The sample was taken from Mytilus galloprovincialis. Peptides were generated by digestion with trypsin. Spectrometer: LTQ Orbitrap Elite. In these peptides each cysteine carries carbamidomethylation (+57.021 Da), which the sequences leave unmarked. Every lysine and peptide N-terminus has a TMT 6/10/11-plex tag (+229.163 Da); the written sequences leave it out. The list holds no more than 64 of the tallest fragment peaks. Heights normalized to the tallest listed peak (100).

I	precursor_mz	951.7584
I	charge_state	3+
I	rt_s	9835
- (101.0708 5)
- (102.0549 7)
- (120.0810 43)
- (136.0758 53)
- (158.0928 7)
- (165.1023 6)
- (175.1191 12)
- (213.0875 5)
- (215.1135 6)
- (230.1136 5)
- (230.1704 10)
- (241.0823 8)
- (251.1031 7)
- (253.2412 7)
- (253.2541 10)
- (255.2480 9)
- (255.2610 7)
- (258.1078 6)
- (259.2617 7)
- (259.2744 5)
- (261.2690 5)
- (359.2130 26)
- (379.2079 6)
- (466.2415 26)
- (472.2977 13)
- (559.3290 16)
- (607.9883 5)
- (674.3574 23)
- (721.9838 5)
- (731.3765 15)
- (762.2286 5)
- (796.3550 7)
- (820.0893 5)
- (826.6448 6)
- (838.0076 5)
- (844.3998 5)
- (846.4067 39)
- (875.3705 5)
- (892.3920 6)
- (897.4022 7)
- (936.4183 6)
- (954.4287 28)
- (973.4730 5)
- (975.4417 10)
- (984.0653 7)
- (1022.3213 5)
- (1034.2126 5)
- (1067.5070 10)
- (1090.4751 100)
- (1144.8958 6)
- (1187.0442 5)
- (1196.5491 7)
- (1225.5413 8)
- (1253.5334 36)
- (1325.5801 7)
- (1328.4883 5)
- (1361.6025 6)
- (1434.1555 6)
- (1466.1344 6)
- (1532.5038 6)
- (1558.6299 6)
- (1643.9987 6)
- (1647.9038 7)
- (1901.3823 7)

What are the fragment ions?
| m/z | ion |
|---|---|
| 175.1191 | y1+ |
| 379.2079 | y3+ |
| 466.2415 | y4+ |
| 796.3550 | y7+ |
| 897.4022 | y8+ |
| 954.4287 | y9+ |
| 1067.5070 | y10+ |
| 1196.5491 | y11+ |
| 1325.5801 | y12+ |
| 359.2130 | b1+ |
| 472.2977 | b2+ |
| 559.3290 | b3+ |
| 674.3574 | b4+ |
| 731.3765 | b5+ |
| 846.4067 | b6+ |
| 975.4417 | b7+ |
| 1090.4751 | b8+ |
| 1253.5334 | b9+ |
| 158.0928 | y1-NH3+ |
| 215.1135 | y2-NH3+ |
| 936.4183 | y9-H2O+ |
| 1225.5413 | a9+ |
| 230.1136 | int(QE-CO) |
| 258.1078 | int(QE) |
| 101.0708 | imm. Q |
| 102.0549 | imm. E |
| 120.0810 | imm. F |
| 136.0758 | imm. Y |
| 230.1704 | tag ion |

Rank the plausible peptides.
ELSDGDEDYFQEEIGTNTDSFGR - 99%

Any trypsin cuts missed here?
None were missed.

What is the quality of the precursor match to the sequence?
Using the theoretical m/z of 951.7561, one obtains an error of +2.5 ppm.

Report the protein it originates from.
Peptidase M12A domain-containing protein (MGAL_10B069747, A0A8B6DRB2), residues 28 to 50.

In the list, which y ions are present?
y1, y3, y4, y7, y8, y9, y10, y11 and y12.